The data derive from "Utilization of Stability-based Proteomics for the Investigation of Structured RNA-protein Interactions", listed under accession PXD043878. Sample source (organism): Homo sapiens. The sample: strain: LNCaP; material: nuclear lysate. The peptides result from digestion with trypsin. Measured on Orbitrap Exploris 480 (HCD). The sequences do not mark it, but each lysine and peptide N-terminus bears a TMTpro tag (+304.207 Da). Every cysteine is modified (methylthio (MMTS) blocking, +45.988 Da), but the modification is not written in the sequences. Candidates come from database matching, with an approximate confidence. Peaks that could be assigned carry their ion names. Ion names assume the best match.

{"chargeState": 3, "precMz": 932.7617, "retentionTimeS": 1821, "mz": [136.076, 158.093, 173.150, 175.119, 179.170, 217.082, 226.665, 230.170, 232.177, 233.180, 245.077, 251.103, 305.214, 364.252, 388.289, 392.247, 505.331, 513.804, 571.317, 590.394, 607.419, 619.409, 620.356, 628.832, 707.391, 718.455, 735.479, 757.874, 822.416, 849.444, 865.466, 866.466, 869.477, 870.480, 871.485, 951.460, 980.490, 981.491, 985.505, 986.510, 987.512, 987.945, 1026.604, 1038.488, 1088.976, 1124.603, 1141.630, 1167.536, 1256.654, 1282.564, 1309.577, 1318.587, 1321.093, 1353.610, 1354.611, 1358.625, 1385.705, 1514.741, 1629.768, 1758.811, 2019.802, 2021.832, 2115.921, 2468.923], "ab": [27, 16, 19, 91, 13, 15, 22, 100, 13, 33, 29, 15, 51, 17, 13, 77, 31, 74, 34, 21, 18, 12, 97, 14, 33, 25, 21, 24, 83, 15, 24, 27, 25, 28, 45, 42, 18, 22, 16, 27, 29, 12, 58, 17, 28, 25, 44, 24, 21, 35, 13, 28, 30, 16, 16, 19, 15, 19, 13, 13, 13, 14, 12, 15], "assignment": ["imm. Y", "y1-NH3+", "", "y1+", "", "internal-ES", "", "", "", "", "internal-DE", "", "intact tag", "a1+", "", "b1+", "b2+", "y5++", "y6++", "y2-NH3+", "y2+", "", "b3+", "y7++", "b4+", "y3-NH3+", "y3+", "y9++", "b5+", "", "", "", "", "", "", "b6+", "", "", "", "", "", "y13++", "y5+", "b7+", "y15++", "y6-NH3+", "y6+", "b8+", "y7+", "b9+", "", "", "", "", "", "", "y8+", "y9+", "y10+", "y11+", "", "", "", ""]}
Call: SLDSDESEDEEDDYQQKR
Match confidence: 99%
Elemental formula: C102[13C]14H180N26[15N]4O49
Intensity explained: 63%
Measured neutral mass: 2795.263 Da
Order taken from the database: Y14-Q15